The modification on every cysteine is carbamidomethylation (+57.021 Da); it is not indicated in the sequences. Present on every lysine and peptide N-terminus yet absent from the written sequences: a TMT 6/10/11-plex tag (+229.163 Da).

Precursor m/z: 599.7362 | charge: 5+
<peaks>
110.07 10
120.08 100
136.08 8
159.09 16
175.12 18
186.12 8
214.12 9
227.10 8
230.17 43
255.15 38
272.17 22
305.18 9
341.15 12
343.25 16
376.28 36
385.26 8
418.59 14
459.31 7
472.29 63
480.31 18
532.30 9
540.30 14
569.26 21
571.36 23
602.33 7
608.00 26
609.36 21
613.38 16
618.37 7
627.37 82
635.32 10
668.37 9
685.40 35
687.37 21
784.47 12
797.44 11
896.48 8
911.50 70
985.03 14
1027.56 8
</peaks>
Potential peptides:
#1 LHEWTKPENLDFIEVNVSLPR 0.99
Calculated monoisotopic mass: 2993.6380 Da | Mass error: +2.2 ppm | Share of listed intensity explained: 85% | Cleavages seen: 15 of 20 | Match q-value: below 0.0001 | Protein match: Leukocyte elastase inhibitor (SERPINB1, P30740) | Location: 255-275 | Taxon: Homo sapiens
Ions assigned:
- 120.08: immonium F
- 627.37: b6^2+
- 911.50: b11^2+
- 472.29: y4
- 230.17: intact tag
- 255.15: y2-NH3
- 685.40: y6
- 608.00: b11^3+
- 571.36: y5
- 272.17: y2
- 609.36: b3
- 569.26: int. PENLD
- 480.31: b2
- 175.12: y1
- 343.25: b1
- 159.09: immonium W
- 418.59: b6^3+
- 985.03: b12^2+
- 784.47: y7
- 341.15: int. PEN
- 797.44: b9^2+
- 110.07: immonium H
- 305.18: b3^2+
- 214.12: int. VN
- 668.37: y6-NH3
- 896.48: b5
- 186.12: int. VN-CO
- 385.26: y3
- 227.10: int. PE
- 459.31: int. TK
- 618.37: b6-H2O^2+

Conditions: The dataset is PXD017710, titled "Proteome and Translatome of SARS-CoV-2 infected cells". The sample was sourced from Homo sapiens. Sample details: run type: fraction series; material: cells; fraction: 6. Protein digestion was performed with trypsin. Note that the data were acquired on Q Exactive HF with HCD fragmentation.